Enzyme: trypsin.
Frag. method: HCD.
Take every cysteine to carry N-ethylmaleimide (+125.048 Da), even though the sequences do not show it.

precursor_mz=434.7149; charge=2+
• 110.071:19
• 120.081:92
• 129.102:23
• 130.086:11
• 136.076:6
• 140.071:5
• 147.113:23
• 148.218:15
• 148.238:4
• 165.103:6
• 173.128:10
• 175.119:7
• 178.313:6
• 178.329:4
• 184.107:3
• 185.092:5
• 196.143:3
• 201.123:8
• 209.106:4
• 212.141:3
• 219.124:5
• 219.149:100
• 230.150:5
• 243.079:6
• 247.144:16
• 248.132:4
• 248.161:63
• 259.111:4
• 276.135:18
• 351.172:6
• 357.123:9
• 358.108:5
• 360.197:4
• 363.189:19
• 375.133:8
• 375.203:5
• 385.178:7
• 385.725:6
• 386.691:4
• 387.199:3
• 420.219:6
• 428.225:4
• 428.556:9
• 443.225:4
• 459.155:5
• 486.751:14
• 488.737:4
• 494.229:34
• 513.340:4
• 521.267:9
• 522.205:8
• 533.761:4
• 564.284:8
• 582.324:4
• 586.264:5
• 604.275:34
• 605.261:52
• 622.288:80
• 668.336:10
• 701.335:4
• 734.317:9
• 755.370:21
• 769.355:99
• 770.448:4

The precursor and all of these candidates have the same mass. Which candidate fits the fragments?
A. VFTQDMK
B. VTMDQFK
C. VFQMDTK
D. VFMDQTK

C: VFQMDTK. The b and y ions that match come to 5 for A, 4 for B, 9 for C and 6 for D.

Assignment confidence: confident
Assigned peaks: immonium F at 120.081 | y1-H2O at 129.102 | y1-NH3 at 130.086 | y1 at 147.113 | a2 at 219.149 | y2-H2O at 230.150 | b2 at 247.144 | y2 at 248.161 | int FQ at 276.135 | y3 at 363.189 | int QMD at 375.133 | b3 at 375.203 | y6^2 at 385.178 | y4 at 494.229 | int FQMD at 522.205 | y5-H2O at 604.275 | y5-NH3 at 605.261 | y5 at 622.288 | y6 at 769.355
Probably mixed in: LSFTGSTR (2+, m/z 434.73): y1 at 175.119 | b2 at 201.123 | y4 at 420.219 | y5 at 521.267 | y6 at 668.336 | y7 at 755.370